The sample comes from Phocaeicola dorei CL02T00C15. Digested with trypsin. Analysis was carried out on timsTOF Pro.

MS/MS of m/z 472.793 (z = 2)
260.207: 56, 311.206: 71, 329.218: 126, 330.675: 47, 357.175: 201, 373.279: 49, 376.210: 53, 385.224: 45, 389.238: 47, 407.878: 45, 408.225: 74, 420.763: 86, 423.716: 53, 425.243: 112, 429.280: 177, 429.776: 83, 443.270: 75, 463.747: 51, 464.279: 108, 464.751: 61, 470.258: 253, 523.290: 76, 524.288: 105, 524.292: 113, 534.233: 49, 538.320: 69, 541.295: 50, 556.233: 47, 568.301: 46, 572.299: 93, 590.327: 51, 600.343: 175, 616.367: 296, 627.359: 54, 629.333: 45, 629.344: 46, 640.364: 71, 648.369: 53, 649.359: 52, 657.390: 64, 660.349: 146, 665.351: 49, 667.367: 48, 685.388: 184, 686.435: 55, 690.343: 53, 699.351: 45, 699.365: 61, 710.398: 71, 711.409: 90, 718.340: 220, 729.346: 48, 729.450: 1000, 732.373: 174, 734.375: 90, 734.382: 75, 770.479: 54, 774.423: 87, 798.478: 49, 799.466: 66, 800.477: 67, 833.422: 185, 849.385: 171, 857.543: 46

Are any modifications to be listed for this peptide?
No modification to report.

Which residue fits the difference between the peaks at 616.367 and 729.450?
The spacing of 113.083 matches leucine or isoleucine (L/I), whose residue mass is 113.084.

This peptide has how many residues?
8 amino acid residues.

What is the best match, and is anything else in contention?
SKLNELLK, probability 99%

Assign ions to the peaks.
729.450 is y6 | 616.367 is y5 | 470.258 is LNEL internal | 357.175 is LNE internal | 685.388 is b6 | 429.280 is y7(2+) | 329.218 is b3 | 425.243 is b4-H2O | 464.279 is p-NH3(2+) | 572.299 is b5 | 420.763 is y7-NH3(2+) | 443.270 is b4 | 311.206 is b3-H2O | 657.390 is a6 | 770.479 is a7 | 373.279 is y3 | 798.478 is b7 | 667.367 is b6-H2O | 857.543 is y7

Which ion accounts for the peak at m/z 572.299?
The identity of the m/z 572.299 peak is b5: the first 5 residues (SKLNE), charge 1+.

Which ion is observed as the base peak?
Identity of m/z 729.450: y6 - the last 6 residues (LNELLK), charge 1+.